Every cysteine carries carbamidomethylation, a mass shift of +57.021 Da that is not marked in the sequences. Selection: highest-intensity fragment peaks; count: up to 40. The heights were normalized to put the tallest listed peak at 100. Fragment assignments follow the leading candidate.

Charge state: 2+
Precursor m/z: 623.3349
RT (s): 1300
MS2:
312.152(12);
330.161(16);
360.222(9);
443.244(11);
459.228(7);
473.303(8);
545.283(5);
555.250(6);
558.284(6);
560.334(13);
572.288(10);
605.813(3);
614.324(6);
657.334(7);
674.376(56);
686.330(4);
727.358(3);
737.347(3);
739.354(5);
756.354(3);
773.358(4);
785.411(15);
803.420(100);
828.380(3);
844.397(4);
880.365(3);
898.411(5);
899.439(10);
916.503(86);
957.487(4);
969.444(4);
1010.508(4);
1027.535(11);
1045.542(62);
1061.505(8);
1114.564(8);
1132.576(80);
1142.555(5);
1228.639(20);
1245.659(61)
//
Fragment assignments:
360.222 → y4+
473.303 → y5+
560.334 → y6+
674.376 → y7+
803.420 → y8+
916.503 → y9+
1045.542 → y10+
1132.576 → y11+
330.161 → b3+
443.244 → b4+
572.288 → b5+
686.330 → b6+
773.358 → b7+
957.487 → b9+
785.411 → y8-H2O+
1027.535 → y10-H2O+
1114.564 → y11-H2O+
558.284 → y11-NH3++
312.152 → b3-H2O+
1010.508 → b10-H2O+
614.324 → prec-H2O++
1245.659 → prec+
Best hit: ISELENSLAAAK
P(correct): 0.99
Next best: none found
Modifications: none
Calculated mass: 1244.6612 Da
Error: -4.8 ppm
Taxon: Periconia digitata

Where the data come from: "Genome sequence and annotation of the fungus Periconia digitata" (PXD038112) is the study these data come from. Sample from Periconia digitata. Recorded for this sample: strain: Y3 (CNCM I-4278); material: mycelium. The proteins underwent trypsin digestion. Recorded on timsTOF Pro.